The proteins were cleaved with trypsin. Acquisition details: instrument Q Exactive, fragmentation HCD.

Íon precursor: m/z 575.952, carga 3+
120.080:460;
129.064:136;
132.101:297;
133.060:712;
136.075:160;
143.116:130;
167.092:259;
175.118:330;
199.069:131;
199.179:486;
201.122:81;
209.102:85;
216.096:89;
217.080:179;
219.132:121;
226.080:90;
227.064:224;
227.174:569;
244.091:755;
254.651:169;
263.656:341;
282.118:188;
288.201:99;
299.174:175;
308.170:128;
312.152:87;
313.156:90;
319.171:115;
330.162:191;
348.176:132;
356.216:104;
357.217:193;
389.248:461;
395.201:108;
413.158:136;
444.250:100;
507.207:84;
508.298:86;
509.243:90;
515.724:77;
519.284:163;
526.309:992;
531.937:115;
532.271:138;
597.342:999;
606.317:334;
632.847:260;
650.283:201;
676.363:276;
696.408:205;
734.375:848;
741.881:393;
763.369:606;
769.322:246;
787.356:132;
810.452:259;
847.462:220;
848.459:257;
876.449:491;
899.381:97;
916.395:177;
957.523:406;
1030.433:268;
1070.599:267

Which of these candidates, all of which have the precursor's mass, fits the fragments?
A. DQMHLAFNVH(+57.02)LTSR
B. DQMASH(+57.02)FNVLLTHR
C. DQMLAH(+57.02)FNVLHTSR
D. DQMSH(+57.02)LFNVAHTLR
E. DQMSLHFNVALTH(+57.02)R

DQMSH(+57.02)LFNVAHTLR, option D.

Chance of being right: 90%
Fragment matches: 597.342 y5; 526.309 y4; 244.091 b2; 389.248 y3; 120.080 Imm-F; 957.523 y8; 741.881 y12++; 263.656 y4++; 175.118 y1; 676.363 y11++; 1030.433 b8; 1070.599 y9; 632.847 y10++; 810.452 y7; 769.322 b6; 227.064 b2-NH3; 696.408 y6; 282.118 SH(+57.02) internal; 916.395 b7; 299.174 y5++; 254.651 y4-H2O++; 413.158 MSH(+57.02) internal; 308.170 H(+57.02)L internal; 395.201 SH(+57.02)L internal; 288.201 y2; 226.080 b2-H2O; 216.096 a2; 508.298 y4-H2O; 209.102 AH internal; 507.207 b8-NH3++; 515.724 b8++